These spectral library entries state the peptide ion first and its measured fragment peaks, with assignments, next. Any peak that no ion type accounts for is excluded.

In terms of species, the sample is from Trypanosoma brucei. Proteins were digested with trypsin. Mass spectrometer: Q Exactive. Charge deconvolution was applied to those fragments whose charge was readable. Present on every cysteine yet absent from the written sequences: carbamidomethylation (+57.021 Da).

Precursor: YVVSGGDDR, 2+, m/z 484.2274
112.087 3 imm. R-NH3
136.076 76 imm. Y
158.093 3 y1-NH3
159.113 2 int. VS-CO
171.150 2 int. VV-CO
175.119 25 y1
187.108 4 int. VS
199.144 1 int. VV
235.144 84 a2
263.139 39 b2
273.120 2 y2-NH3
290.146 29 y2
317.110 1 int. SGGD
362.209 2 b3
462.196 2 y4
502.192 2 y5-NH3
519.216 17 y5
588.238 1 y6-H2O
589.224 2 y6-NH3
606.248 58 y6
687.309 3 y7-H2O
705.317 100 y7
804.387 8 y8
Chance of being right: 0.99

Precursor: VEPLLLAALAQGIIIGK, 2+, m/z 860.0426
101.071 7 imm. Q
102.056 8 imm. E
129.103 20 y1-H2O
147.113 19 y1
201.124 20 a2
204.135 52 y2
229.119 15 b2
298.213 100 int. LLA
317.218 38 y3
324.229 70 int. PLL
326.171 14 b3
369.250 12 int. LLAA
411.298 27 int. LLLA
430.303 34 y4
437.314 24 int. PLLL
508.349 21 int. PLLLA
552.342 14 b5
579.385 6 int. PLLLAA
600.410 22 y6
665.431 7 b6
711.442 4 y7-NH3
728.472 6 y7
736.465 8 b7
799.507 52 y8
807.490 7 b8
912.586 30 y9
983.634 43 y10
1054.671 42 y11
1167.766 47 y12
1280.826 7 y13
Chance of being right: 0.99

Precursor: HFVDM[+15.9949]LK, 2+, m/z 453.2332
110.072 100 imm. H
120.081 15 imm. F
129.103 20 y1-H2O
130.087 13 y1-NH3
147.113 19 y1
257.140 33 a2
260.197 5 y2
285.135 30 b2
323.637 2 b5++
343.236 4 y3-CH4SO
362.173 2 int. FVD
366.193 3 b3-H2O
384.204 4 b3
407.235 3 y3
444.231 3 p-H2O++
458.264 3 y4-CH4SO
499.232 10 b4
522.263 3 y4
557.331 10 y5-CH4SO
582.267 5 b5-CH4SO
603.323 1 y5-H2O
621.335 29 y5
704.399 20 y6-CH4SO
768.402 34 y6
905.457 21 p
Chance of being right: 0.99

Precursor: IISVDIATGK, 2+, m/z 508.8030
129.103 30 y1-H2O
130.087 3 y1-NH3
147.113 8 y1
155.082 1 int. AT-H2O
173.092 2 int. AT
173.128 4 int. IS-CO
186.124 3 y2-H2O
187.108 6 y2-NH3
199.181 93 a2
201.124 9 int. IS
204.135 7 y2
215.103 4 int. VD
227.176 20 b2
229.119 3 int. DI
296.197 3 b3-H2O
300.156 5 int. DIA
302.135 17 int. SVD
305.182 26 y3
314.207 2 b3
358.207 4 y4-H2O
376.219 22 y4
401.204 2 int. DIAT
415.218 8 int. ISVD
489.305 13 y5
587.306 3 y6-NH3
604.333 16 y6
703.399 11 y7
772.423 7 y8-H2O
790.431 100 y8
903.519 13 y9
Chance of being right: 0.99

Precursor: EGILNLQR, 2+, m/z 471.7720
101.072 6 imm. Q
102.056 12 a1
112.087 2 imm. R-NH3
143.118 10 int. GI-CO
158.093 3 y1-NH3
159.076 3 a2
169.061 10 b2-H2O
171.113 4 int. GI
175.119 27 y1
187.072 20 b2
199.181 6 int. IL-CO
200.139 4 int. LN-CO
227.175 2 int. IL
228.135 12 int. LN
242.150 2 int. LQ
272.162 4 a3
282.145 6 b3-H2O
286.151 9 y2-NH3
300.156 8 b3
303.178 19 y2
322.198 2 y5++
341.220 3 int. ILN
395.229 5 b4-H2O
399.235 3 y3-NH3
416.262 37 y3
513.279 19 y4-NH3
530.306 100 y4
622.363 2 b6-H2O
626.364 10 y5-NH3
643.390 93 y5
756.475 7 y6
813.498 9 y7
Chance of being right: 0.99